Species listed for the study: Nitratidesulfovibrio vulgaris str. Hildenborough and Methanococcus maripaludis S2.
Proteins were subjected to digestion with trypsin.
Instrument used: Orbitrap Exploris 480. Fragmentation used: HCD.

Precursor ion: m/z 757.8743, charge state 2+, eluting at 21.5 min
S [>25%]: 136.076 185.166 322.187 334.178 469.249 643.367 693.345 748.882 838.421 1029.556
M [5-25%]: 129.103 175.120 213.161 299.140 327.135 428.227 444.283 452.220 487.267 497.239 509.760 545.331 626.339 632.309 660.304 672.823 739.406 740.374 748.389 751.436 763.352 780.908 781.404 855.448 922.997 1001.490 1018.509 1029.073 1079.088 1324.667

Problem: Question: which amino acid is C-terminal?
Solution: Arginine, R.

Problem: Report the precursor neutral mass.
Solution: 1513.734 Da, where the mass equals 2 times (m/z − 1.00728).

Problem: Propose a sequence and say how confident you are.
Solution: GLYYYPDPTNRR
Assignment confidence: firm, 99%

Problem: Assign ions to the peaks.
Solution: 175.12 [y(1)], 643.37 [y(5)], 855.45 [y(7)], 428.23 [y(7)^2], 1018.51 [y(8)], 509.76 [y(8)^2], 672.82 [y(10)^2], 334.18 [b(3)], 497.24 [b(4)], 660.30 [b(5)], 626.34 [y(5)-NH3], 838.42 [y(7)-NH3], 1001.49 [y(8)-NH3], 469.25 [a(4)], 632.31 [a(5)], 299.14 [internal YY-CO], 327.14 [internal YY], 136.08 [Imm-Y]

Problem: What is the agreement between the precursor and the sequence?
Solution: Using the theoretical m/z of 757.8730, one obtains an error of +1.8 ppm.

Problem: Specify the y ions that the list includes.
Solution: y1, y5, y7, y8 and y10.

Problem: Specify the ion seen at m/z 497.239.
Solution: The ion observed at m/z 497.239 is b(4). It represents the first 4 residues (GLYY), charge 1+.

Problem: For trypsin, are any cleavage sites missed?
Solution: The sequence shows 1: after R11.